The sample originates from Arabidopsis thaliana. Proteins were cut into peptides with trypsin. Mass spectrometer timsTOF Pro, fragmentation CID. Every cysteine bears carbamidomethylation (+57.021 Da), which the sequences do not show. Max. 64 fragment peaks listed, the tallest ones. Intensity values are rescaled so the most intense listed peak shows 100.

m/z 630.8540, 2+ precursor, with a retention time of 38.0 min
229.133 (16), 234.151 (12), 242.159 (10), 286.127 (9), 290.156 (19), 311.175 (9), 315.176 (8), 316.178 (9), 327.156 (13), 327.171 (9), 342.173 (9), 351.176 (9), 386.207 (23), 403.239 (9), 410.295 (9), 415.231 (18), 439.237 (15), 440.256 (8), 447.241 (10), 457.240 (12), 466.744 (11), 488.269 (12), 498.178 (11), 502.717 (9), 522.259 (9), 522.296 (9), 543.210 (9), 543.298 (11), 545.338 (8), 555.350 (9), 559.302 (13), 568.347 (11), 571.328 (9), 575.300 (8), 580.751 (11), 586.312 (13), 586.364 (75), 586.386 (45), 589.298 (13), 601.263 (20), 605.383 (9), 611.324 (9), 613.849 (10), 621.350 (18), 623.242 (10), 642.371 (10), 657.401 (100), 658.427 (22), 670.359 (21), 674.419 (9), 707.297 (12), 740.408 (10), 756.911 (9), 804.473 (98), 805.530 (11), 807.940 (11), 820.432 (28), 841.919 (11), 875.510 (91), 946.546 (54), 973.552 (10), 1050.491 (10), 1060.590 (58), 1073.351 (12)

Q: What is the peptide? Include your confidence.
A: SINAAFAPAIASK
Probability: 0.99
Could also be: nothing close

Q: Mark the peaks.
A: 657.401 [y7], 804.473 [y8], 875.510 [y9], 586.364 [y6], 1060.590 [y11], 946.546 [y10], 386.207 [b4], 290.156 [internal-AAF], 439.237 [b5-H2O], 586.312 [b6-H2O], 234.151 [y2], 457.240 [b5], 568.347 [y6-H2O], 440.256 [internal-PAIAS]

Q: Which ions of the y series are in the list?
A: y2, y6, y7, y8, y9, y10 and y11.

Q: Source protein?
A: Probable inactive purple acid phosphatase 29 (PAP29, Q9FMK9), residues 115 to 127; number of other genes with the same peptide: 1.

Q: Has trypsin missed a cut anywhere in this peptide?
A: No missed sites.

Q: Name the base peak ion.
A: Peak m/z 657.401 -> y7: the last 7 residues (APAIASK), charge 1+.